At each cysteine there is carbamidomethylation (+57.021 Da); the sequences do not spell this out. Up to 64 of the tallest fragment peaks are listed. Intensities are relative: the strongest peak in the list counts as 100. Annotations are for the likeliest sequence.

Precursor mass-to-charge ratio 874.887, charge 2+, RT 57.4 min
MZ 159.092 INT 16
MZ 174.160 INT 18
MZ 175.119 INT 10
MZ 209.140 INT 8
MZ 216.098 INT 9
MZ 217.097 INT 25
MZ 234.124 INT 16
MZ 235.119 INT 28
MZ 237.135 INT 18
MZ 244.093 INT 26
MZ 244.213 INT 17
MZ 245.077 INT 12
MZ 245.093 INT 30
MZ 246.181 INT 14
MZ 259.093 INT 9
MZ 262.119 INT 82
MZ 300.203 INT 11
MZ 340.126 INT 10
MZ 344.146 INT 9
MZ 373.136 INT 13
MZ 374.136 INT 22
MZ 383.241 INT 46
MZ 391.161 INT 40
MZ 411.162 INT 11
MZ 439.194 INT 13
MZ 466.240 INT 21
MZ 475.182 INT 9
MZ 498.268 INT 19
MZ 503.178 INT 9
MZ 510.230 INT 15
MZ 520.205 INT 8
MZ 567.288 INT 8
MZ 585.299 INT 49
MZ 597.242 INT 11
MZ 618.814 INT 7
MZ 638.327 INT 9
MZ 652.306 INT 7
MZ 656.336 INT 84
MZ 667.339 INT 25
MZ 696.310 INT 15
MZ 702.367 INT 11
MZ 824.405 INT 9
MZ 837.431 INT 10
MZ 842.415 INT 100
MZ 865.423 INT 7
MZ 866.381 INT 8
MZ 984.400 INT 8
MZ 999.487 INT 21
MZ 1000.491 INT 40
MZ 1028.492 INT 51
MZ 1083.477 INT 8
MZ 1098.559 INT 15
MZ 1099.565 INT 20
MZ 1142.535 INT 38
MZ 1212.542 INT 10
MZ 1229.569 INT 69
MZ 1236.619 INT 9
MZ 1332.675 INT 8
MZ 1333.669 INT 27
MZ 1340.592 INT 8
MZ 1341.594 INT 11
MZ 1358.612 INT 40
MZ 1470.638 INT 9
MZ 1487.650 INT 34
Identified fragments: immonium W (159.092), internal HV-CO (209.140), internal NE-CO (216.098), a2 (234.124), internal HV (237.135), internal NE (244.093), b2-NH3 (245.093), y2 (246.181), internal EE (259.093), b2 (262.119), internal SDH (340.126), internal NEE (373.136), b3-NH3 (374.136), y3 (383.241), b3 (391.161), internal ASDH (411.162), internal SDHV (439.194), y4 (498.268), b4-NH3 (503.178), b4 (520.205), y5-H2O (567.288), y5 (585.299), y6-H2O (638.327), y6 (656.336), y7-H2O (824.405), y7 (842.415), parent-NH3^2 (866.381), y8 (1028.492), y9 (1142.535), y10-NH3 (1212.542), y10 (1229.569), y11-H2O (1340.592), y11-NH3 (1341.594), y11 (1358.612), y12-NH3 (1470.638), y12 (1487.650)
Proposed peptides:
1) FNEESNWWASDHVK (0.99)
Monoisotopic mass: 1747.7590 Da; Explained intensity: 69%; Observed mass: 1747.759 Da

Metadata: The sample analysed here came from Entamoeba histolytica HM-1:IMSS. The sample: strain: HM-1:IMSS; material: trophozoites; genotype: HA-EhRacM overexpression; treatment: DSP crosslinking; medium: BIS medium; extract: anti-HA co-immunoprecipitation eluate. Enzymatic digestion was performed using trypsin. Mass spectrometer used: Orbitrap Fusion Lumos.